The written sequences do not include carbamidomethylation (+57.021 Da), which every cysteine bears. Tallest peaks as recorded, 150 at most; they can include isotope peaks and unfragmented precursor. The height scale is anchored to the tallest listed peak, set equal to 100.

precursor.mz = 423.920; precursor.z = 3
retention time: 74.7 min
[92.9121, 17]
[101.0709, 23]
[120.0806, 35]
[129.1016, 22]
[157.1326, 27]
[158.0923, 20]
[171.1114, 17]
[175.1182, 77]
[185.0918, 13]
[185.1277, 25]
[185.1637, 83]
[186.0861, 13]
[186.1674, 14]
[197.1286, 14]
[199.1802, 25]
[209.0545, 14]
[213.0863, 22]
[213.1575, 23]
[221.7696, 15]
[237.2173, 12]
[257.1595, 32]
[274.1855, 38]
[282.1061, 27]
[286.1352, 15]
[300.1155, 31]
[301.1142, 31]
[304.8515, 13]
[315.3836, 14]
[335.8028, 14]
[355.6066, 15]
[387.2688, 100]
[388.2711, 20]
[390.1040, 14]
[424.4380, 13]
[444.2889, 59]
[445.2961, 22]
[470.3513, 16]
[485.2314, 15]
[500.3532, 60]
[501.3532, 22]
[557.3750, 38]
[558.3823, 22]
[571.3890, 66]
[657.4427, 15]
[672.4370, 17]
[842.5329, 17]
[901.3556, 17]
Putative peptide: LAQGDLTALLVR
Certainty: 99%
Mods: none; Elemental formula: C56H100N16O17; Explained intensity: 55%; Neutral mass: 1268.738 Da; Order taken from the database: L1-A2, Q3-D5
Peak annotations: 101.0709 immonium Q | 157.1326 a2 | 158.0923 y1-NH3 | 175.1182 y1 | 185.1277 b2 | 185.1637 int(LV-CO) | 186.0861 int(QG) | 186.1674 int(LV-CO) 13C | 213.1575 int(LV) | 257.1595 y2-NH3 | 274.1855 y2 | 301.1142 int(QGD) | 387.2688 y3 | 388.2711 y3 13C | 485.2314 b5 | 500.3532 y4 | 501.3532 y4 13C | 571.3890 y5 | 672.4370 y6

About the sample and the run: This sample is of Nitrospira moscoviensis origin. Experimental condition: run type: fraction series; strain: M-1; genome: NZ_CP011801.1; material: cells; medium: NOB mineral salts medium with nitrite; setting: membrane bioreactor, steady state; extract: soluble protein fraction, high pH reversed-phase fractionated; fraction: high pH fraction 6. Protease used: trypsin. Spectra were acquired on Q Exactive.